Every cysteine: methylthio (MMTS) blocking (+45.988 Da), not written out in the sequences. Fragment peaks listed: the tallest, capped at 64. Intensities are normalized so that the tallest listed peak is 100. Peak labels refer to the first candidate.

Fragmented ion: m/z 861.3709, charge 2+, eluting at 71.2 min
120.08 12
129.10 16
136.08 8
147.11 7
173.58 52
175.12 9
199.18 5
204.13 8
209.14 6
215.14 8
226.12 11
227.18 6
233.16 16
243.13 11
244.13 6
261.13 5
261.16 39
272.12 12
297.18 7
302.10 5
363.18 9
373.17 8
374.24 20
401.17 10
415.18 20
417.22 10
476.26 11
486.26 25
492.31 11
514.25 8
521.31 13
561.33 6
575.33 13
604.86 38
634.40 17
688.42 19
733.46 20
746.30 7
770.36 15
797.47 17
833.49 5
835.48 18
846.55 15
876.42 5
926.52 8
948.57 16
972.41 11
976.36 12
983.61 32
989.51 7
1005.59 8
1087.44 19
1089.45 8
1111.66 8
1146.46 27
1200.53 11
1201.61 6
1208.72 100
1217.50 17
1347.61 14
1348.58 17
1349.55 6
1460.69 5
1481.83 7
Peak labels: 175.12 y1+ +R; 746.30 y6+; 976.36 y8+ +DD; 1089.45 y9+ +I; 1146.46 y10+ +G; 1217.50 y11+ +A; 227.18 b2+ +LL; 199.18 a2+; 136.08 Imm-Y
Top candidate: LLMM[+15.9949]AGIDDCYTSAR
Conf.: 0.75
Close rivals: LLM[+15.9949]MAGIDDCYTSAR, probability 0.15
The doubt is over which residue is modified.
Neutral mass: 1720.727 Da

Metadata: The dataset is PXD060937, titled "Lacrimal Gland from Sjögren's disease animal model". The sample analysed here came from Mus musculus. Conditions of this sample: material: lacrimal gland; strain: NOR/LtJ (NOD-derived); health: Sjögren's disease model (dry eye); time: 38 weeks of age; extract: urea lysate, S-Trap tryptic digest. For digestion, trypsin was used. The fragmentation method was HCD, and the measurements were made on Orbitrap Fusion ETD.